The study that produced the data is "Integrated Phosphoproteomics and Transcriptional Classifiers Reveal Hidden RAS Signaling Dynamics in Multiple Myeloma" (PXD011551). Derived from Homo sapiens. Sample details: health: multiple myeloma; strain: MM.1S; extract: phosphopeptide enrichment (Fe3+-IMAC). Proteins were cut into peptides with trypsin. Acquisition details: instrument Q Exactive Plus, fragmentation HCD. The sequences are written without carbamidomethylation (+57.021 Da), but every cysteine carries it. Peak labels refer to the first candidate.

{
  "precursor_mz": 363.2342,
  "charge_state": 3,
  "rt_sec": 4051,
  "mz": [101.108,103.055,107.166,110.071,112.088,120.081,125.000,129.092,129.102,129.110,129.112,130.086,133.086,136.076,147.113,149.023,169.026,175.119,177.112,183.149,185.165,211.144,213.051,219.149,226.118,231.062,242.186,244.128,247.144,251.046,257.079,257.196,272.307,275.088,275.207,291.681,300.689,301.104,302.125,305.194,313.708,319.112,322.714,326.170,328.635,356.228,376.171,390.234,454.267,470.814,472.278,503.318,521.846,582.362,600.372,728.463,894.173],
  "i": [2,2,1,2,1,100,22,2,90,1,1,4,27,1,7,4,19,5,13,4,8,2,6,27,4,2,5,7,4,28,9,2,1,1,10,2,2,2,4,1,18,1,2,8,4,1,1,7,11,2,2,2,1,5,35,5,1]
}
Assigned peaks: y1 (147.113) | y2 (275.207) | y3 (390.234) | y4 (503.318) | y5 (600.372) | y5(2+) (300.689) | y6 (728.463) | y8(2+) (470.814) | b2 (247.144) | y1-H2O (129.102) | y1-NH3 (130.086) | y2-H2O (257.196) | y5-H2O (582.362) | y5-H2O(2+) (291.681) | a2 (219.149) | int. PID (326.170) | int. KPID (454.267) | imm. K (101.108) | imm. F (120.081)
Proposed sequence: FVIKPIDKK
Conf.: 99%
Also possible: -
Mods: none
Formula: C53H90N12O12
Mass error: +0.6 ppm
Explained intensity: 60%
Bond coverage: 8 of 8
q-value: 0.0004